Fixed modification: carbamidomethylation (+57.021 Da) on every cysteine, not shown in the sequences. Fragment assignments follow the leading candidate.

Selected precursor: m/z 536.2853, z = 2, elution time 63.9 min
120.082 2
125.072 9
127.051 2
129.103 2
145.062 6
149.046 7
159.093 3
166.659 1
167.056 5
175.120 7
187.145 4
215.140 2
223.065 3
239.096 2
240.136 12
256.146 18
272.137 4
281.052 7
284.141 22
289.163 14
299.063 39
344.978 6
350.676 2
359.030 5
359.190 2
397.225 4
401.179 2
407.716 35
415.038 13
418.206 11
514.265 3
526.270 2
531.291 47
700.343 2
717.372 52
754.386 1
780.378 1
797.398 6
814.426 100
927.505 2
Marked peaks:
y1	175.120
y2	289.163
y3	418.206
y4	531.291
y5	717.372
y5^2	359.190
y6	814.426
y6^2	407.716
y7	927.505
b1	145.062
y2-17	272.137
y3-17	401.179
y4-17	514.265
y5-17	700.343
y5-17^2	350.676
y6-17	797.398
b2-18	240.136
PW-28 internal	256.146
PW internal	284.141
IPW internal	397.225
PWLE internal	526.270
imm. W	159.093
Peptide call: (+43.01)-TIPWLENR, 99%
Molecular formula: C48H74N14O14
Theoretical neutral mass: 1070.5509 Da
Backbone bonds with an ion: 7 of 7
Residues the ladder does not order: none

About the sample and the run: Sample from Homo sapiens. Recorded for this sample: clinical group: histologically normal; time: adult; material: heart; extract: basic reversed-phase peptide fractionation; method: basic reversed-phase fractionation, LTQ Orbitrap Velos; fraction: 19. Proteolysis was carried out with trypsin. Fragmentation mode: HCD.